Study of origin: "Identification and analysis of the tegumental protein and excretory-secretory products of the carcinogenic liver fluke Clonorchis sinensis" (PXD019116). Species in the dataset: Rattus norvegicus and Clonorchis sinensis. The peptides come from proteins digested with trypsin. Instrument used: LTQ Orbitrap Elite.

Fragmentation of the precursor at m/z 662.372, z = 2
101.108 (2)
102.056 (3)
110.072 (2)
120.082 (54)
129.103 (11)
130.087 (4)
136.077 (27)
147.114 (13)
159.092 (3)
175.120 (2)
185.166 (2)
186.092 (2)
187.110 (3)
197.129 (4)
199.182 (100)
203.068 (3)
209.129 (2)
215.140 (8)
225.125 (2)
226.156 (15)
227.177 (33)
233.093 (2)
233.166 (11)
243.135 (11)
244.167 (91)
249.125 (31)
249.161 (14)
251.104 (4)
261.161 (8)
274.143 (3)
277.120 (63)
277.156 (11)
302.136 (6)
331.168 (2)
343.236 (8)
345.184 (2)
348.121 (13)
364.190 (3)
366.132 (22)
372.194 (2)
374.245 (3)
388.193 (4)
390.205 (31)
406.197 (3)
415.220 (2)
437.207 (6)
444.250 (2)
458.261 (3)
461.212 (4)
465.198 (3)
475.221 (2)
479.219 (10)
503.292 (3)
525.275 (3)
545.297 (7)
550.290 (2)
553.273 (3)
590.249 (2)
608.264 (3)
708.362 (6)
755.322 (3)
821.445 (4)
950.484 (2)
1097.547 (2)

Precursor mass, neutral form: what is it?
Mass (neutral) 1322.729 Da, computed as (m/z − 1.00728) × 2.

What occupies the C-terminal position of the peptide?
K, that is, lysine.

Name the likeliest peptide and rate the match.
1) IIFELYSDVPK (very high)

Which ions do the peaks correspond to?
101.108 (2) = Imm-K
102.056 (3) = Imm-E
110.072 (2) = unknown
120.082 (54) = Imm-F
129.103 (11) = y1-H2O
130.087 (4) = y1-NH3
136.077 (27) = Imm-Y
147.114 (13) = y1
159.092 (3) = unknown
175.120 (2) = unknown
185.166 (2) = unknown
186.092 (2) = unknown
187.110 (3) = unknown
197.129 (4) = int VP
199.182 (100) = a2
203.068 (3) = int SD
209.129 (2) = unknown
215.140 (8) = int EL-CO
225.125 (2) = int EL-H2O
226.156 (15) = y2-H2O
227.177 (33) = b2
233.093 (2) = int YS-H2O
233.166 (11) = int IF-CO
243.135 (11) = int EL
244.167 (91) = y2
249.125 (31) = int FE-CO
249.161 (14) = int LY-CO
251.104 (4) = int YS
261.161 (8) = int IF
274.143 (3) = unknown
277.120 (63) = int FE
277.156 (11) = int LY
302.136 (6) = int SDV
331.168 (2) = unknown
343.236 (8) = y3
345.184 (2) = unknown
348.121 (13) = int YSD-H2O
364.190 (3) = int LYS
366.132 (22) = int YSD
372.194 (2) = int IFE-H2O
374.245 (3) = b3
388.193 (4) = unknown
390.205 (31) = int IFE
406.197 (3) = int ELY
415.220 (2) = unknown
437.207 (6) = unknown
444.250 (2) = unknown
458.261 (3) = y4
461.212 (4) = unknown
465.198 (3) = int YSDV
475.221 (2) = unknown
479.219 (10) = int LYSD
503.292 (3) = b4
525.275 (3) = unknown
545.297 (7) = y5
550.290 (2) = unknown
553.273 (3) = int FELY
590.249 (2) = unknown
608.264 (3) = unknown
708.362 (6) = y6
755.322 (3) = unknown
821.445 (4) = y7
950.484 (2) = y8
1097.547 (2) = y9